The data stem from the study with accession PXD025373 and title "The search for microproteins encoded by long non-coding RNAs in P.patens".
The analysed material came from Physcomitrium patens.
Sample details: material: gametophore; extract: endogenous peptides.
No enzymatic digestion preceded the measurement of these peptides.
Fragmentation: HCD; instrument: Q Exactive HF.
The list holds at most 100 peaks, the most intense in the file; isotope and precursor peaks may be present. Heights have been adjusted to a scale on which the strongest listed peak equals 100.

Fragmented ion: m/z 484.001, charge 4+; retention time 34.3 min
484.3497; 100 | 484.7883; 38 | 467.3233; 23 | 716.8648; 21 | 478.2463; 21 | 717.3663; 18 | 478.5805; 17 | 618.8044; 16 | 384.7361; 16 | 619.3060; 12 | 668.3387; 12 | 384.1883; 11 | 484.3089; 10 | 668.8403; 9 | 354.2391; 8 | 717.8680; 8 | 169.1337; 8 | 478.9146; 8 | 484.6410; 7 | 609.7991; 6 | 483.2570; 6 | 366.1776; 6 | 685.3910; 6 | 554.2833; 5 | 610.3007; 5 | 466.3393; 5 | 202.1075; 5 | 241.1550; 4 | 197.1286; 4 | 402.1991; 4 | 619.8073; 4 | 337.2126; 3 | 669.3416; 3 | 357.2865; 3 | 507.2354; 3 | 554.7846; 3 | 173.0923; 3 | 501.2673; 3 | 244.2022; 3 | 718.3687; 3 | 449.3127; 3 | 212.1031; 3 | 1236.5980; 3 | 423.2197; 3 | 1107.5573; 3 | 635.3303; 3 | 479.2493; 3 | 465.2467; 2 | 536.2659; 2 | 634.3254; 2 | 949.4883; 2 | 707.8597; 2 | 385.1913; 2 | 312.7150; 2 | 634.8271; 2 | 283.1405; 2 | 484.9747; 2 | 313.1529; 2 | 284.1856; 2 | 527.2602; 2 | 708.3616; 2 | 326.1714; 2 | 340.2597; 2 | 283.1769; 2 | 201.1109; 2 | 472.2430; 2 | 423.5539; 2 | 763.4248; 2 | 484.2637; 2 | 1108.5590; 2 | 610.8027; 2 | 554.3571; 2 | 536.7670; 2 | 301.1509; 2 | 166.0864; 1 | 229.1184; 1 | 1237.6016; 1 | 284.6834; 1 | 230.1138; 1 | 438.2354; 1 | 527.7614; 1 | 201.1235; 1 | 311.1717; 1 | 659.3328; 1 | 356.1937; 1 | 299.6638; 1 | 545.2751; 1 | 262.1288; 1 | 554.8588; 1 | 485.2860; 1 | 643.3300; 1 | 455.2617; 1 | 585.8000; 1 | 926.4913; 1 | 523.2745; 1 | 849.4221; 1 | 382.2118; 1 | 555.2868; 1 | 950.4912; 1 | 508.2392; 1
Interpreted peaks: 166.0864 y1; 169.1337 internal VP-28; 173.0923 b2; 197.1286 internal VP; 201.1235 internal TV; 212.1031 internal AGT-18; 229.1184 internal VE; 230.1138 internal AGT; 283.1405 b4-18; 301.1509 b4; 313.1529 y2; 326.1714 internal PVE; 384.1883 b5-18; 385.1913 b5-18 iso1; 402.1991 b5; 423.2197 y16^4; 478.2463 y13^3; 478.5805 y13^3 iso1; 478.9146 y13^3 iso2; 479.2493 y13^3 iso3; 501.2673 b6; 507.2354 y4; 508.2392 y4 iso1; 545.2751 y10-18^2; 554.2833 y10^2; 554.7846 y10^2 iso1; 555.2868 y10^2 iso2; 609.7991 y11-18^2; 610.3007 y11-18^2 iso1; 610.8027 y11-18^2 iso2; 618.8044 y11^2; 619.3060 y11^2 iso1; 619.8073 y11^2 iso2; 635.3303 y5; 659.3328 y12-18^2; 668.3387 y12^2; 668.8403 y12^2 iso1; 669.3416 y12^2 iso2; 707.8597 y13-18^2; 708.3616 y13-18^2 iso1; 716.8648 y13^2; 717.3663 y13^2 iso1; 717.8680 y13^2 iso2; 718.3687 y13^2 iso3; 763.4248 y6; 949.4883 y8; 950.4912 y8 iso1; 1107.5573 y10; 1108.5590 y10 iso1; 1236.5980 y11; 1237.6016 y11 iso1
Likeliest peptide: TAAGTVPVEGTGEKKHGFF - secure
Molecular formula: C87H133N23O27 | Calculated mass: 1931.9741 Da | Intensity explained: 47% | Bond coverage: 14 of 18 | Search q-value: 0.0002 | Protein match: Dehydrin (LOC112290692, A0A7I4AP25) | Position in protein: 130-148 | Taxon: Physcomitrium patens | Measured neutral mass: 1931.975 Da | Residues whose order the peaks leave open: T1-A2, G10-T11, G12-E13, H16-G17